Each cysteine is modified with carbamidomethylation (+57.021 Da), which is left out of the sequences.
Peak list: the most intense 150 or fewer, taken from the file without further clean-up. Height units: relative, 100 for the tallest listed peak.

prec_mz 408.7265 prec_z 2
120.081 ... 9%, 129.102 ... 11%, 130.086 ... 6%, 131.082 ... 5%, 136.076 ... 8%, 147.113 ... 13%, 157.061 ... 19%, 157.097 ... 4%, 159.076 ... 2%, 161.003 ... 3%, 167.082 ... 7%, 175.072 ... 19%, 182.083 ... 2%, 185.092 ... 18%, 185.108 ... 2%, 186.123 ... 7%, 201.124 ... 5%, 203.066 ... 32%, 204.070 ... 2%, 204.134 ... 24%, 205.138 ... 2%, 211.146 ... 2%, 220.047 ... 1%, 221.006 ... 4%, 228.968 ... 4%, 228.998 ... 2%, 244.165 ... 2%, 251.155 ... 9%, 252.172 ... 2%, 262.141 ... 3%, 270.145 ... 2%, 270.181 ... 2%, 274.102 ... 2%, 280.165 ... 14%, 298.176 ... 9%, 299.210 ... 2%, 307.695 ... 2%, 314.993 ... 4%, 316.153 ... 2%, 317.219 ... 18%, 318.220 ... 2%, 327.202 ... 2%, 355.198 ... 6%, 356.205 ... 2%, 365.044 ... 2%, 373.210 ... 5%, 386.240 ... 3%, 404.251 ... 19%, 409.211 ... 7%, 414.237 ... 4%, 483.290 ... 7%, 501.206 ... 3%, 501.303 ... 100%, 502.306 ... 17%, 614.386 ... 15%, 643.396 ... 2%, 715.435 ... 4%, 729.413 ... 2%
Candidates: {"SDIPSIGK": "almost certain"}
Modified residues: none
Elemental formula: C35H61N9O13
Precursor mass error: -0.5 ppm
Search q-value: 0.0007
Fragment matches: 147.113 y1, 204.134 y2, 317.219 y3, 404.251 y4, 501.303 y5, 251.155 y5++, 614.386 y6, 307.695 y6++, 729.413 y7, 203.066 b2, 316.153 b3, 129.102 y1-H2O, 130.086 y1-NH3, 186.123 y2-H2O, 386.240 y4-H2O, 483.290 y5-H2O, 175.072 a2, 157.097 internal PS-CO, 167.082 internal PS-H2O, 185.092 internal PS, 201.124 internal SI, 211.146 internal IP, 280.165 internal IPS-H2O, 298.176 internal IPS, 355.198 internal PSIG, 204.070 b2 13C, 205.138 y2 13C, 318.220 y3 13C, 356.205 internal PSIG 13C, 502.306 y5 13C

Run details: Sample details: organism: Metallosphaera javensis and Candidatus Micrarchaeota ARM-1; material: whole cells; treatment: co-culture with symbiont ARM-1. Proteolysis: trypsin. Run on Orbitrap Exploris 480, fragmented with HCD.